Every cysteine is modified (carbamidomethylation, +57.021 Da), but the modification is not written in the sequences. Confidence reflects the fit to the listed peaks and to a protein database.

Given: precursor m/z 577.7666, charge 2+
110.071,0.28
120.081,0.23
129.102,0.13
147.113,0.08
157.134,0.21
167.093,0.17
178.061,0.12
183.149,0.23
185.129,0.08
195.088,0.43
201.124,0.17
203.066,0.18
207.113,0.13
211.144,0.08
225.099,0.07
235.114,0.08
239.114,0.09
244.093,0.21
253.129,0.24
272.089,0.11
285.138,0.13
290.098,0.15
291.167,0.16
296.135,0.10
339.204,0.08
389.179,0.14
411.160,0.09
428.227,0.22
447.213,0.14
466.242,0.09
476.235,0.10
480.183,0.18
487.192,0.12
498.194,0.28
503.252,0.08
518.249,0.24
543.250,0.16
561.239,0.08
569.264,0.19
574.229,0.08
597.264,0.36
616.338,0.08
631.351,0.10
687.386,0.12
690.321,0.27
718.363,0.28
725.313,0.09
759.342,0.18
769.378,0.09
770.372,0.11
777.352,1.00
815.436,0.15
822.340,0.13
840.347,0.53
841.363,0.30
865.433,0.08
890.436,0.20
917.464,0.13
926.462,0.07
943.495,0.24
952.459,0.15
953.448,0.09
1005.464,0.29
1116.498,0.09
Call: SDSFSIAGHPH (99%)
Mass error: +3.0 ppm; Share of listed intensity explained: 19%; Bonds covered: 6 of 10; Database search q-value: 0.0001; Protein match: alpha-1,2-Mannosidase (Man1c1, Q6NXK9); Taxon: Mus musculus; Precursor neutral mass: 1153.519 Da
Fragment assignments: 110.071 [imm H] | 120.081 [imm F] | 203.066 [b2] | 253.129 [y2] | 272.089 [b3-H2O] | 290.098 [b3] | 447.213 [y4] | 518.249 [y5] | 718.363 [y7] | 865.433 [y8] | 952.459 [y9]
Likely co-fragmented peptide: GHTDSVQDISFDHSGK, 3+, precursor 577.27. Ions: 147.113 [y1] | 195.088 [b2] | 291.167 [y3] | 296.135 [b3] | 411.160 [b4] | 428.227 [y4] | 498.194 [b5] | 543.250 [y5] | 597.264 [b6] | 690.321 [y6] | 777.352 [y7] | 840.347 [b8] | 890.436 [y8] | 1005.464 [y9]

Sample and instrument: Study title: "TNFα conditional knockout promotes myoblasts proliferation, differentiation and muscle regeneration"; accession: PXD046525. Organism(s): Mus musculus. Nuclear/cytoplasmic protein kit extraction, sonication, acetone precipitation, trypsin digestion, DTT/IAA; nanoLC (EASY-nLC 1200, 25 cm C18, 90 min gradient) on Orbitrap Exploris 480 with FAIMS (-45/-65 V), DDA top-25 HCD. Experimental condition: material: primary myoblasts; genotype: floxed control (Tnf flox); time: 2 days differentiation; extract: cytoplasmic protein fraction. Protease for the digest: trypsin. Data were collected with HCD fragmentation on Orbitrap Exploris 480.